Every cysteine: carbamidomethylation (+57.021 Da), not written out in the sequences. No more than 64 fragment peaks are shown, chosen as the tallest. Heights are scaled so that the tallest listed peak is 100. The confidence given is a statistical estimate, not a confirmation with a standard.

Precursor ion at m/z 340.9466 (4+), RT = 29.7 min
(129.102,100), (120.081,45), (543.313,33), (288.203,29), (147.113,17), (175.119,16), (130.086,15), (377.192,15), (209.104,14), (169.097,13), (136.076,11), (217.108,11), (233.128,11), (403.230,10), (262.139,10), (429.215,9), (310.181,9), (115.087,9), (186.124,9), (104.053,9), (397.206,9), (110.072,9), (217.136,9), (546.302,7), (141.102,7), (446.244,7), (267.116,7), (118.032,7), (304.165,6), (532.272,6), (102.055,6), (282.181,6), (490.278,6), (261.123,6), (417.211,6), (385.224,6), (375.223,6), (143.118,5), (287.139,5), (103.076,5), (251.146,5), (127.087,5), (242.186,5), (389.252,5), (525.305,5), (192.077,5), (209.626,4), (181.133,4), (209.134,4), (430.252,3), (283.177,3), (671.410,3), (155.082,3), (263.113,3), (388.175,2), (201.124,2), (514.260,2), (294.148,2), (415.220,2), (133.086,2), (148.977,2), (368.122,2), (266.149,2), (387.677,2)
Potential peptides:
1. GKPYMLKPALDK (secure, 99%)
Mass error: -0.8 ppm
Share of listed intensity explained: 45%
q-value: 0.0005
Protein's organism: Helicobacter pylori
Precursor neutral mass: 1359.757 Da
Order not shown by the fragments: G1-K2, M5-L6, P8-A9
Ion assignments: 147.113 y1 | 262.139 y2 | 375.223 y3 | 543.313 y5 | 671.410 y6 | 186.124 b2 | 283.177 b3 | 446.244 b4 | 129.102 y1-H2O | 130.086 y1-NH3 | 525.305 y5-H2O | 169.097 b2-NH3 | 266.149 b3-NH3 | 133.086 b3-H2O^2+ | 429.215 b4-NH3 | 282.181 internal PAL | 397.206 internal PALD | 104.053 immonium M | 136.076 immonium Y

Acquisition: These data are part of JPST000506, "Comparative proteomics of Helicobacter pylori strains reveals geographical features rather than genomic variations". Recorded for this sample: organism: Helicobacter pylori. Proteolytic enzyme: trypsin.